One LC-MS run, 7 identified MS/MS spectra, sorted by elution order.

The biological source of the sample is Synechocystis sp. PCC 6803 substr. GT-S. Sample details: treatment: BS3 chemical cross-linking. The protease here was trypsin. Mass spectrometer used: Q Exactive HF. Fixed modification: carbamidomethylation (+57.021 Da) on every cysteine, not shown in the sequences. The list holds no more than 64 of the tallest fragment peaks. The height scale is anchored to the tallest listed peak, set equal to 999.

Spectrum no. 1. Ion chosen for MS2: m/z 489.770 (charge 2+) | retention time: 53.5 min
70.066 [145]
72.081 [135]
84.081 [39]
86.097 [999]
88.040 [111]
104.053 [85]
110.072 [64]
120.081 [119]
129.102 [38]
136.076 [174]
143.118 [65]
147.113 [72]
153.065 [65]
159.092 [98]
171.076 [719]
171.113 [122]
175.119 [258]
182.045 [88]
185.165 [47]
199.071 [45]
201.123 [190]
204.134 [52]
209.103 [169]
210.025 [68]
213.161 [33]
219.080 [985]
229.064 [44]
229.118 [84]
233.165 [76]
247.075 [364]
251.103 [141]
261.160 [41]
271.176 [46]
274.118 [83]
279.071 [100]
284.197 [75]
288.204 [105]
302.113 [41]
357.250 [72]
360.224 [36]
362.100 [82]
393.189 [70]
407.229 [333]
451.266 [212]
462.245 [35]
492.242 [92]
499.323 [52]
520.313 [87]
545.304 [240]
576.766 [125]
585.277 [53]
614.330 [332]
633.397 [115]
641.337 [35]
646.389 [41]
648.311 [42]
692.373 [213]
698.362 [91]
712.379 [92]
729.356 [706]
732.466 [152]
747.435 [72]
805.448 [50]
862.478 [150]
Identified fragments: imm P (70.066), imm V (72.081), imm K-NH3 (84.081), imm L/I (86.097), a1 (88.040), imm M (104.053), y1-H2O (129.102), imm Y (136.076), y1 (147.113), a2 (219.080), b2-H2O (229.064), b2 (247.075), y3 (407.229), y4 (520.313), y5 (633.397), y6 (732.466)
Match: DMVILPYK 99%
Monoisotopic mass: 977.5256 Da | Cleavages seen: 5 of 7 | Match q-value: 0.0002

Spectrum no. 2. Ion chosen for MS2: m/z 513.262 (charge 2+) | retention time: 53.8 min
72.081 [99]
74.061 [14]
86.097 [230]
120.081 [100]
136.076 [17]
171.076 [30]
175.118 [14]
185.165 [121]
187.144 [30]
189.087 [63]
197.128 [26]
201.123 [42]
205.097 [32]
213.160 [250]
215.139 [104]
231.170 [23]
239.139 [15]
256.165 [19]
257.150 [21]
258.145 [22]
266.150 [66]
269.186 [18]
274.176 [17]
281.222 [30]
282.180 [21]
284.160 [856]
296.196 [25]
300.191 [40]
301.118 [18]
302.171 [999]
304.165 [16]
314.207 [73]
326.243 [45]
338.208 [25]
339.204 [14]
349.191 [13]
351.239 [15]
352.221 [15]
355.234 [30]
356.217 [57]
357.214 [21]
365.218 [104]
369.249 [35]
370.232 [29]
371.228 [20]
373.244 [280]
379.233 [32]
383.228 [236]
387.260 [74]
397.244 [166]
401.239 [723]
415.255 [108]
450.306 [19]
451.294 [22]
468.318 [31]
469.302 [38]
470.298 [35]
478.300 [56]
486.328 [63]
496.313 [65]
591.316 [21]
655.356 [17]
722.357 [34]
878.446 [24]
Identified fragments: imm V (72.081), imm L/I (86.097), imm F (120.081), b2 (205.097), b3 (304.165), y3 (349.191), y5 (591.316), y6 (722.357), y8 (878.446)
Match: FGVMIEAMK 90%
Monoisotopic mass: 1024.5086 Da | Cleavages seen: 5 of 8 | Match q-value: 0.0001

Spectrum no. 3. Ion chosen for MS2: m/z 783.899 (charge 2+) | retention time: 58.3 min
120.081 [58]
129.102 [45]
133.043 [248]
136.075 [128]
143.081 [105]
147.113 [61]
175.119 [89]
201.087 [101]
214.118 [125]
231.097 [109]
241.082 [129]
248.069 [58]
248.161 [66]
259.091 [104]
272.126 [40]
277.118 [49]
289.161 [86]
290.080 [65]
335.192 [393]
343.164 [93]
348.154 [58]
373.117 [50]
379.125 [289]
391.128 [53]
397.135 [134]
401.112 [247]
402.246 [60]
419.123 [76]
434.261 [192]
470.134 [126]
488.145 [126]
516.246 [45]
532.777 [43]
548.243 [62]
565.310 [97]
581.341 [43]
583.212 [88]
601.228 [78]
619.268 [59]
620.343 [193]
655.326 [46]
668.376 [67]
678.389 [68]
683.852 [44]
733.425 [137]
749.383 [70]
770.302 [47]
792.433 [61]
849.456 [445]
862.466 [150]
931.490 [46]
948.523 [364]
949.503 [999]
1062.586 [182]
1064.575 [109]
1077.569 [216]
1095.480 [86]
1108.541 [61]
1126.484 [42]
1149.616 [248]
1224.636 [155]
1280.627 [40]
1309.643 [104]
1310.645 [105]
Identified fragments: imm F (120.081), imm Y (136.075), b2 (143.081), y1 (175.119), b3 (214.118), int(AAE) (272.126), y2 (289.161), b4 (343.164), int(AEF) (348.154), y3 (402.246), y4 (565.310), b6 (619.268), y5 (678.389), y6 (792.433), y7 (849.456), y8-NH3 (931.490), y8 (948.523), y9 (1077.569), y10 (1224.636)
Match: AAAEFEVGNLYINR 99%
Monoisotopic mass: 1565.7838 Da | Cleavages seen: 12 of 13 | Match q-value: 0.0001

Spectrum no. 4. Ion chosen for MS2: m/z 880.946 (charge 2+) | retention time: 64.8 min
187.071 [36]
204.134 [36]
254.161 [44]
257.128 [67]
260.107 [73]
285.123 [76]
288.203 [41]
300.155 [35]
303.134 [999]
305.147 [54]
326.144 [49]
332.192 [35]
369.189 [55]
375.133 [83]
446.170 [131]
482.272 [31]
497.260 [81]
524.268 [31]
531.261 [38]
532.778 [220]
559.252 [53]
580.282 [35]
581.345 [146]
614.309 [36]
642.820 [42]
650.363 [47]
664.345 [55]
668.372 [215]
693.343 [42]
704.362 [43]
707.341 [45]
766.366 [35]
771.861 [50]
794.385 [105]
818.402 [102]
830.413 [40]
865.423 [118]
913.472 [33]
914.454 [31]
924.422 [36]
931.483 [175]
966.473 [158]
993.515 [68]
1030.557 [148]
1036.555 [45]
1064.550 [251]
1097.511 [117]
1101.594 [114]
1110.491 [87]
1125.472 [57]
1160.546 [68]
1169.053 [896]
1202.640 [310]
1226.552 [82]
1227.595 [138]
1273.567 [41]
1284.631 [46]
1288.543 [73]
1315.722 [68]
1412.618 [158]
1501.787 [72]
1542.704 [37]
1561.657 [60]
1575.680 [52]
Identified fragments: y2 (204.134), b2 (260.107), int(DAI) (300.155), y3 (332.192), b3 (375.133), b4 (446.170), a5 (531.261), b5 (559.252), y7 (704.362), y8 (818.402), b8 (830.413), y9-H2O (913.472), y9-NH3 (914.454), y9 (931.483), y10 (1030.557), y11 (1101.594), y12 (1202.640), y13 (1315.722), y15 (1501.787)
Match: MQDAITAVINSADVQGK 99%
Monoisotopic mass: 1759.8774 Da | Cleavages seen: 11 of 16 | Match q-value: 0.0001

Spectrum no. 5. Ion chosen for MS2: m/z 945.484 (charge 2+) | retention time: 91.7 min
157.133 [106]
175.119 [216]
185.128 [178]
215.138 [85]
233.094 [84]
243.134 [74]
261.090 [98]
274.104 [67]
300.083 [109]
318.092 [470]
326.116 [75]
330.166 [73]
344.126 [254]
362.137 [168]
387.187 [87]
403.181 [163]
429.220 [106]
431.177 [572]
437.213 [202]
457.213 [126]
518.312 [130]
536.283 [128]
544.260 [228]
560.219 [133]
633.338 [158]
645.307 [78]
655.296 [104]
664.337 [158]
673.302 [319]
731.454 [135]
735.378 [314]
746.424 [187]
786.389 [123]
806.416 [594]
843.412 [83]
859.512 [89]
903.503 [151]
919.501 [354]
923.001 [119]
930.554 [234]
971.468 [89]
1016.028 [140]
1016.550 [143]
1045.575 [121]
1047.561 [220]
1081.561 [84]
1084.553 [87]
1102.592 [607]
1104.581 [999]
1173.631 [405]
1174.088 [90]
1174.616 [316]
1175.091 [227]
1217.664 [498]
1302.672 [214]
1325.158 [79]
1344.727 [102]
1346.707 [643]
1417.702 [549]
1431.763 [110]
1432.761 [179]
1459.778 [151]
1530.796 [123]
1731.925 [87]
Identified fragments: int(IA-CO) (157.133), y1 (175.119), int(IA) (185.128), int(IE-CO) (215.138), int(IE) (243.134), b3-H2O (300.083), b3 (318.092), a4 (403.181), b4 (431.177), y3 (437.213), y4 (536.283), b5 (544.260), a6 (645.307), b6-H2O (655.296), y5 (664.337), b6 (673.302), y6 (735.378), b7 (786.389), y7 (806.416), b8 (843.412), y8 (919.501), b9 (971.468), y9 (1047.561), b10 (1084.553), y10 (1104.581), y11 (1217.664), y12 (1346.707), y13 (1459.778)
Match: DSDLIELGQIAAQVFDR 99%
Monoisotopic mass: 1888.9531 Da | Cleavages seen: 13 of 16 | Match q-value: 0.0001

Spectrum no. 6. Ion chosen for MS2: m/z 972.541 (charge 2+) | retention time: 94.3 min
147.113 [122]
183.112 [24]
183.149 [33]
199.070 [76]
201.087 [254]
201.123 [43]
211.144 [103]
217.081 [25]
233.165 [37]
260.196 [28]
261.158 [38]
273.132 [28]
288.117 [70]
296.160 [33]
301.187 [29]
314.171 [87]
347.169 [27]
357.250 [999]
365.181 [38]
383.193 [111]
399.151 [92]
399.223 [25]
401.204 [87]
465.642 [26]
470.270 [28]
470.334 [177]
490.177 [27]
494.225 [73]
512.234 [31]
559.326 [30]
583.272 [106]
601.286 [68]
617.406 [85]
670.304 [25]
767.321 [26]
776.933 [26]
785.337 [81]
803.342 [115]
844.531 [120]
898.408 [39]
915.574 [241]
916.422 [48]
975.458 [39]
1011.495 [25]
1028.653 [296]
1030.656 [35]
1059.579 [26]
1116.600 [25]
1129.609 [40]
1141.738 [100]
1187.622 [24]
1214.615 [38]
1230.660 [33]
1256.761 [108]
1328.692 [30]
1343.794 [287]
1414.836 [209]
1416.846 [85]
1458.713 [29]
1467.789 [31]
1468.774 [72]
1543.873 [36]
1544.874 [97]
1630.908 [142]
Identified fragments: y1 (147.113), int(LS-H2O) (183.112), int(IP-CO) (183.149), int(SE-H2O) (199.070), b2 (201.087), int(LS) (201.123), int(IP) (211.144), int(SE) (217.081), int(LF-CO) (233.165), y2 (260.196), int(LF) (261.158), int(SEA) (288.117), b3-H2O (296.160), b3 (314.171), y3 (357.250), b4-H2O (383.193), b4 (401.204), y4 (470.334), b5-H2O (512.234), b6-H2O (583.272), b6 (601.286), y5 (617.406), b7-H2O (670.304), b8-H2O (785.337), b8 (803.342), y7 (844.531), b9-H2O (898.408), y8 (915.574), b9 (916.422), b10-H2O (1011.495), y9 (1028.653), y10 (1141.738), y11 (1256.761), y12 (1343.794), y13 (1414.836), y14 (1543.873), y15 (1630.908)
Match: EALSEASDIIANLFIPLK 99%
Monoisotopic mass: 1943.0615 Da | Cleavages seen: 15 of 17 | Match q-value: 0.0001

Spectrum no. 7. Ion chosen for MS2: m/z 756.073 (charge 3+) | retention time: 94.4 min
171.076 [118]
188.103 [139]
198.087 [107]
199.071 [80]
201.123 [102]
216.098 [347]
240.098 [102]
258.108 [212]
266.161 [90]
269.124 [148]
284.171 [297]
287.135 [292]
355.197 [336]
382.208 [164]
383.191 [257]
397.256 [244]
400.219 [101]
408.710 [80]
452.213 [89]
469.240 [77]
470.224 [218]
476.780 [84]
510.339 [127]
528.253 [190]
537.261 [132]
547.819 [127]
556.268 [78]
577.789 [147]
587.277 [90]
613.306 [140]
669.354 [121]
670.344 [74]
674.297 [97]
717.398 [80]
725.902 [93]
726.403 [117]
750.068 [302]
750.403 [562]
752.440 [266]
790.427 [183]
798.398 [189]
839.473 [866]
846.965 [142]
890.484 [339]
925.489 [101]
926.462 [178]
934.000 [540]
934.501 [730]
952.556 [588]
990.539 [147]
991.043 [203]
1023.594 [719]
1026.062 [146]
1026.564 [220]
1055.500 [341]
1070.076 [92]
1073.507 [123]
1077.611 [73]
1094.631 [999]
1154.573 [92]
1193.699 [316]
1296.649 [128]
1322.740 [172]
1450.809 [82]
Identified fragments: a2 (188.103), b2-H2O (198.087), b2-NH3 (199.071), int(LS) (201.123), b2 (216.098), int(EQ-H2O) (240.098), int(EQ) (258.108), y2-H2O (266.161), b3-H2O (269.124), y2 (284.171), b3 (287.135), b4-H2O (382.208), b4-NH3 (383.191), y3 (397.256), b4 (400.219), b5-H2O (469.240), b5-NH3 (470.224), y8++ (476.780), y4 (510.339), y10++ (547.819), b6-H2O (556.268), b7-H2O (669.354), b7-NH3 (670.344), y13-NH3++ (717.398), y13++ (725.902), y13++ isotope (726.403), parent-H2O+++ (750.068), parent-NH3+++ (750.403), y6 (752.440), y14++ (790.427), b8-H2O (798.398), y7 (839.473), y15++ (846.965), y16++ (890.484), y17-NH3++ (925.489), b9-H2O (926.462), y17++ (934.000), y17++ isotope (934.501), y8 (952.556), y18++ (990.539), y18++ isotope (991.043), y9 (1023.594), y19++ (1026.062), y19++ isotope (1026.564), b10-H2O (1055.500), b10 (1073.507), y10-NH3 (1077.611), y10 (1094.631), b11-H2O (1154.573), y11 (1193.699), b13-H2O (1296.649), y12 (1322.740), y13 (1450.809)
Match: QSALSSLEQEVAALSNQILHK 99%
Monoisotopic mass: 2265.1965 Da | Cleavages seen: 17 of 20 | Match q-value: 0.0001